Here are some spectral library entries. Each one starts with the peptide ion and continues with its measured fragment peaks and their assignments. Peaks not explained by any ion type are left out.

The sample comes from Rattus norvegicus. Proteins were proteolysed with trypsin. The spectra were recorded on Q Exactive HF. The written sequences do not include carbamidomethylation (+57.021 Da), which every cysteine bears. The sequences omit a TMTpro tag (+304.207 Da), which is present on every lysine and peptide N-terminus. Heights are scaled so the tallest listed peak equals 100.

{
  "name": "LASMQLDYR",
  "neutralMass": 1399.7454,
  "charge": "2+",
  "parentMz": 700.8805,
  "m_z": [112.087, 136.076, 158.092, 175.119, 305.214, 321.156, 338.182, 390.304, 418.298, 436.183, 489.336, 576.368, 707.408, 807.474, 825.390, 835.467, 912.423, 948.552, 983.461, 1063.578, 1400.753],
  "rel_int": [2, 12, 5, 17, 16, 7, 100, 5, 12, 2, 8, 11, 8, 4, 3, 12, 5, 3, 11, 26, 73],
  "label": ["immonium R-NH3", "immonium Y", "y1-NH3", "y1", "whole tag", "y2-NH3", "y2", "a1", "b1", "y3-NH3", "b2", "b3", "b4", "a5", "y6", "b5", "y7", "b6", "y8", "b7", "precursor"]
}
ID confidence: confident

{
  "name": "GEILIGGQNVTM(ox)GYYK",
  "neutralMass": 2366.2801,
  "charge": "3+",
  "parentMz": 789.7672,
  "m_z": [136.076, 171.113, 243.109, 249.090, 305.214, 306.112, 356.193, 357.152, 451.320, 491.278, 576.367, 604.363, 614.383, 689.452, 717.447, 777.448, 802.537, 830.531, 834.468, 887.552, 917.506, 944.574, 981.504, 1018.554, 1072.634, 1082.553, 1186.675, 1285.745, 1369.767, 1386.793],
  "rel_int": [12, 4, 9, 4, 12, 4, 4, 5, 52, 14, 6, 40, 54, 7, 100, 16, 5, 74, 49, 26, 15, 15, 10, 23, 13, 18, 25, 21, 3, 4],
  "label": ["immonium Y", "int. IG", "int. QN", "int. TM(ox)", "whole tag", "int. TM(ox)G", "int. IGGQ", "int. GGQN", "y1", "b2", "a3", "b3", "y2", "a4", "b4", "y3", "a5", "b5", "y4", "b6", "y5-CH4SO", "b7", "y5", "y6-CH4SO", "b8", "y6", "b9", "b10", "b11-NH3", "b11"]
}
ID confidence: confident

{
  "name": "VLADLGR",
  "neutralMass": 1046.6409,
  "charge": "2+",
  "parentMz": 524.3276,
  "m_z": [112.087, 158.092, 175.119, 215.114, 232.140, 300.155, 305.215, 328.198, 345.224, 376.288, 404.281, 443.225, 517.367, 531.289, 588.405, 644.373, 703.431, 1047.649],
  "rel_int": [5, 12, 34, 8, 4, 7, 19, 6, 90, 5, 28, 3, 11, 8, 9, 9, 54, 100],
  "label": ["immonium R-NH3", "y1-NH3", "y1", "y2-NH3", "y2", "int. LAD", "whole tag", "y3-NH3", "y3", "a1", "b1", "y4-NH3", "b2", "y5", "b3", "y6", "b4", "precursor"]
}
ID confidence: confident

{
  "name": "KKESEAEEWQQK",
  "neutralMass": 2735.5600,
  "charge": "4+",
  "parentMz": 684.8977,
  "m_z": [159.092, 305.214, 451.320, 561.370, 562.351, 579.379, 689.427, 690.411, 707.438, 893.518, 1298.862, 1514.936, 1585.975, 1715.017],
  "rel_int": [46, 19, 89, 14, 45, 89, 23, 37, 42, 17, 14, 34, 31, 100],
  "label": ["immonium W", "whole tag", "y1", "y2-H2O", "y2-NH3", "y2", "y3-H2O", "y3-NH3", "y3", "y4", "b3", "b5", "b6", "b7"]
}
ID confidence: confident

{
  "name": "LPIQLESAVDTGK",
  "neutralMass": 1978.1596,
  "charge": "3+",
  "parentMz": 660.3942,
  "m_z": [159.076, 199.071, 215.102, 217.082, 225.123, 242.150, 243.134, 305.214, 312.155, 330.166, 339.202, 353.706, 371.192, 390.303, 418.298, 451.320, 508.341, 515.351, 581.328, 600.440, 609.389, 628.435, 706.405, 724.416, 728.498, 756.493, 805.473, 823.484, 869.577, 894.520, 963.542, 981.552, 998.620, 1067.641, 1085.652, 1138.679, 1156.688],
  "rel_int": [2, 3, 2, 3, 2, 2, 5, 4, 12, 2, 7, 2, 2, 3, 41, 13, 25, 20, 2, 7, 21, 48, 8, 36, 3, 100, 5, 14, 21, 4, 2, 4, 7, 7, 3, 2, 2],
  "label": ["int. SA", "int. ES-H2O", "int. VD", "int. ES", "int. LE-H2O", "int. IQ", "int. LE", "whole tag", "int. LES-H2O", "int. LES", "int. PIQ", "y4-H2O++", "int. QLE", "a1", "b1", "y1", "y2", "b2", "int. PIQLE", "a3", "y3", "b3", "y4-H2O", "y4", "a4", "b4", "y5-H2O", "y5", "b5", "y6", "y7-H2O", "y7", "b6", "b7-H2O", "b7", "b8-H2O", "b8"]
}
ID confidence: confident

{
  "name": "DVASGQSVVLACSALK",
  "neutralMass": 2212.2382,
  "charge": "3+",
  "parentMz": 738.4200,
  "m_z": [185.165, 186.087, 213.160, 232.075, 255.109, 273.120, 301.097, 305.215, 319.107, 420.242, 451.320, 519.311, 564.405, 590.348, 635.442, 659.368, 677.380, 716.390, 722.474, 734.401, 834.463, 844.450, 862.459, 865.480, 882.505, 921.494, 931.481, 949.492, 953.543, 1020.565, 1030.550, 1048.560, 1066.627, 1129.616, 1147.629, 1165.697, 1260.716, 1331.751],
  "rel_int": [2, 4, 3, 2, 5, 5, 4, 8, 4, 4, 52, 8, 37, 28, 20, 5, 21, 10, 22, 12, 2, 5, 24, 3, 23, 4, 100, 49, 18, 4, 56, 29, 9, 2, 34, 4, 8, 4],
  "label": ["int. VL-CO", "int. GQ", "int. VL", "int. AC", "int. SGQ-H2O", "int. SGQ", "int. ACS-H2O", "whole tag", "int. ACS", "b1", "y1", "b2", "y2", "b3", "y3", "b4-H2O", "b4", "b5-H2O", "y4", "b5", "a6", "b6-H2O", "b6", "y5-NH3", "y5", "a7", "b7-H2O", "b7", "y6", "a8", "b8-H2O", "b8", "y7", "b9-H2O", "b9", "y8", "b10", "b11"]
}
ID confidence: confident